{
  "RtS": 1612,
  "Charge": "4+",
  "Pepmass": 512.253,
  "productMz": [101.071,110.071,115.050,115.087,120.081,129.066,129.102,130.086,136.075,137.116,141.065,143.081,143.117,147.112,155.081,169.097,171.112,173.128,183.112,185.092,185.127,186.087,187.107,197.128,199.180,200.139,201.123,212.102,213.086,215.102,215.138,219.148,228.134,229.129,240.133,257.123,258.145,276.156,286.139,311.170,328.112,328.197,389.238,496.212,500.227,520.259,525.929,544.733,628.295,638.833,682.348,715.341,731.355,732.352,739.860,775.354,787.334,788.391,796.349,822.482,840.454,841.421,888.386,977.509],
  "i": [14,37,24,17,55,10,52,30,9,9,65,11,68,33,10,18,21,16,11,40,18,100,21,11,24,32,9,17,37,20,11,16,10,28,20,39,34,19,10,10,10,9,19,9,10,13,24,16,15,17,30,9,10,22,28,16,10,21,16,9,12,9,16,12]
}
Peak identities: 147.112 [y1+], 276.156 [y2+], 389.238 [y3+], 228.134 [y5+++], 840.454 [y7+], 977.509 [y8+], 638.833 [y11++], 682.348 [y12++], 739.860 [y13++], 788.391 [y14++], 525.929 [y14+++], 115.050 [b2+], 186.087 [b3+], 257.123 [b4+], 129.102 [y1-H2O+], 130.086 [y1-NH3+], 258.145 [y2-H2O+], 731.355 [y13-NH3++], 229.129 [a4+], 286.139 [internal AVD], 328.112 [internal DPD], 110.071 [immonium H]
Best hit: GGAAVDPDSGLEHSAH(+57.02)VLEK
P(correct): 65%

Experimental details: The sample is from Homo sapiens. Sample conditions: strain: HEK293T; material: nuclear extract pull-down; extract: mononucleosome pull-down, in-gel digest; bait: H2AK119ub1 mononucleosome and unmodified H2A mononucleosome mixed. Protease used: trypsin. Run on Q Exactive, fragmented with HCD.